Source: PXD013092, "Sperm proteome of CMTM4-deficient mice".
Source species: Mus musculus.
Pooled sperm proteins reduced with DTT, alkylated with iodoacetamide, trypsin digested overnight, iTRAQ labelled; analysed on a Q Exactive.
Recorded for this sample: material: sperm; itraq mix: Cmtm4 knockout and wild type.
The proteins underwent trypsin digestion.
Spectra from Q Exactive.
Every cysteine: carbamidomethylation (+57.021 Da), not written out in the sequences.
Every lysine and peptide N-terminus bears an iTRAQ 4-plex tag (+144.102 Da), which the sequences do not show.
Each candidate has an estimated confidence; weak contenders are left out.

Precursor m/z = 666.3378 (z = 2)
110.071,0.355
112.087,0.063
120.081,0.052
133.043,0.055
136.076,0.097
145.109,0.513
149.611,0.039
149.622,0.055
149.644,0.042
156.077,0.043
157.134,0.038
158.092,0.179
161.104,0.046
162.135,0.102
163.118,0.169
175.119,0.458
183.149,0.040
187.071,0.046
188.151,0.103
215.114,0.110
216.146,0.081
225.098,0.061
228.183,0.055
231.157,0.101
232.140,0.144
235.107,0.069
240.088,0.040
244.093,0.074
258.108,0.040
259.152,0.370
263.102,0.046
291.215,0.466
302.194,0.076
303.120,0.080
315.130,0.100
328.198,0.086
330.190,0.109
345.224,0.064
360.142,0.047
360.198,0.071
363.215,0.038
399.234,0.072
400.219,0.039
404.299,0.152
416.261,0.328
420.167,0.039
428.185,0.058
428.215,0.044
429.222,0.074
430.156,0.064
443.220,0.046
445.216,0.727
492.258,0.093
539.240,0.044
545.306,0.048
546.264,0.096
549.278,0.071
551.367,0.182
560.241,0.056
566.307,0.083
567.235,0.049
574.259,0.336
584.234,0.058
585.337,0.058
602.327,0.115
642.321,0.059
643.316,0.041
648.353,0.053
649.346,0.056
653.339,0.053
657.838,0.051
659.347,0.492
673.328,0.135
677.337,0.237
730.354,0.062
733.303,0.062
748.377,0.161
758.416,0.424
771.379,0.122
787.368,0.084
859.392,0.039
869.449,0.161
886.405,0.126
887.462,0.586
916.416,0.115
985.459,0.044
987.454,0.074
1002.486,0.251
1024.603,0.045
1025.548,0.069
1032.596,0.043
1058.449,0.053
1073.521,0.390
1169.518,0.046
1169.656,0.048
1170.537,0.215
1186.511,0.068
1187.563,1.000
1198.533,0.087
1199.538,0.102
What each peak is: 175.119 (y1) | 232.140 (y2) | 345.224 (y3) | 416.261 (y4) | 545.306 (y5) | 602.327 (y6) | 659.347 (y7) | 758.416 (y8) | 887.462 (y9) | 1002.486 (y10) | 1073.521 (y11) | 259.152 (b1) | 330.190 (b2) | 445.216 (b3) | 574.259 (b4) | 673.328 (b5) | 730.354 (b6) | 787.368 (b7) | 916.416 (b8) | 987.454 (b9) | 158.092 (y1-NH3) | 215.114 (y2-NH3) | 328.198 (y3-NH3) | 399.234 (y4-NH3) | 642.321 (y7-NH3) | 869.449 (y9-H2O) | 985.459 (y10-NH3) | 428.185 (b3-NH3) | 231.157 (a1) | 302.194 (a2) | 546.264 (a4) | 187.071 (AD internal) | 244.093 (GGE internal) | 258.108 (GEA internal) | 315.130 (GGEA internal) | 112.087 (R-NH3 immonium) | 145.109 (whole tag)
Ranked matches:
1) NADEVGGEALGR: 0.99
Mods: only the fixed ones
Formula: C51[13C]3H90N17[15N]O21
Calculated monoisotopic mass: 1330.6599 Da
Bonds covered: 11 of 11
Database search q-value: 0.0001
Precursor neutral mass: 1330.661 Da